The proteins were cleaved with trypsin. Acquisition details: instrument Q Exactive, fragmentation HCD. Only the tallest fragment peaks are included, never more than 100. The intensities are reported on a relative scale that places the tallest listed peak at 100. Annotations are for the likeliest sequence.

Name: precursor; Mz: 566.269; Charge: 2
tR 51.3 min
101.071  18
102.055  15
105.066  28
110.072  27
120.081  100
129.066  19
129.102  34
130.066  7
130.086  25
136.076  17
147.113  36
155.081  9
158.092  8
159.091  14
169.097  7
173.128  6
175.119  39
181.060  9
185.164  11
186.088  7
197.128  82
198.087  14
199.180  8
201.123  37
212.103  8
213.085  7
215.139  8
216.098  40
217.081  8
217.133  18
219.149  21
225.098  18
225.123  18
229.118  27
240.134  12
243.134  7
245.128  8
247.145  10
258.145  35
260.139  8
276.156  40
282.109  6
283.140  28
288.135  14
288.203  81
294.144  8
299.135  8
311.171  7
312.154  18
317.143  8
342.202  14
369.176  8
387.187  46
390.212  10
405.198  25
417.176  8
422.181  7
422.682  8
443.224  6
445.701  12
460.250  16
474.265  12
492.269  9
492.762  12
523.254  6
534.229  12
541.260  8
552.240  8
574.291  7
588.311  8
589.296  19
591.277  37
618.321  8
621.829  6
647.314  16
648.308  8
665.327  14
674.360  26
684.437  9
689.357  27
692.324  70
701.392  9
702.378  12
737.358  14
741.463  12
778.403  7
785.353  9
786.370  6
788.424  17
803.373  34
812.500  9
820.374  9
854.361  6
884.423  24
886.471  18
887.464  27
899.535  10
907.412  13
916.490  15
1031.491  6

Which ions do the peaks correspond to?
- y1 +K, 147.11
- y2 +E, 276.16
- y3 +E, 405.20
- y4 +W, 591.28
- y5 +T, 692.32
- y6 +Q, 820.37
- y7 +S, 907.41
- b2 +(pyro)-QI, 225.12
- b3 +S, 312.15
- b5 +QT, 541.26
- y1-H2O, 129.10
- y1-NH3, 130.09
- y2-H2O, 258.15
- y3-H2O, 387.19
- y7-NH3++, 445.70
- b3-H2O, 294.14
- b5-H2O, 523.25
- a2, 197.13
- int. SQT-H2O, 299.14
- int. SQT, 317.14
- int. TWE, 417.18
- imm. Q, 101.07
- imm. E, 102.06
- imm. W, 159.09

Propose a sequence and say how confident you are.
{"(pyro)-QISQTWEEK": 0.99}

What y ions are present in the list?
y1, y2, y3, y4, y5, y6 and y7.